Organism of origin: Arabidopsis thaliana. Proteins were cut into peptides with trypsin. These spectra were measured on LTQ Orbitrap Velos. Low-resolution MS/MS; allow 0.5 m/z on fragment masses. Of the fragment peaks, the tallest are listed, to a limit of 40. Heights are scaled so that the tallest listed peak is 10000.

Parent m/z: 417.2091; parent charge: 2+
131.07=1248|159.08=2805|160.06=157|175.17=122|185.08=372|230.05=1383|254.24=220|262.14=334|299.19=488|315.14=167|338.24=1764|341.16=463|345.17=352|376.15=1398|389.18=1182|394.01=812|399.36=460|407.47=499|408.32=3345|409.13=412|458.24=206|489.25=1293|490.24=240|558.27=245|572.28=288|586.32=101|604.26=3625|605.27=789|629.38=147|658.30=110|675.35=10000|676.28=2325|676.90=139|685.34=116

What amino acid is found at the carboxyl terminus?
Residue: arginine (R).

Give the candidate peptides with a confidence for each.
SAAS(fo)LNSR
Est. probability: 90%

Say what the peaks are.
- 175.17: y1
- 262.14: y2
- 376.15: y3
- 489.25: y4
- 604.26: y5
- 675.35: y6
- 338.24: y6 2+
- 159.08: b2
- 230.05: b3
- 345.17: b4
- 458.24: b5
- 572.28: b6
- 586.32: y5-H2O
- 131.07: a2
- 408.32: precursor-H2O 2+
- 490.24: y4 M+1
- 605.27: y5 M+1
- 676.28: y6 M+1

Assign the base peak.
Ion: y6. m/z: 675.35. Corresponds to the last 6 residues (ASLNSR), charge 1+.

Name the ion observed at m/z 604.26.
The identity of the m/z 604.26 peak is y5: the last 5 residues (SLNSR), charge 1+.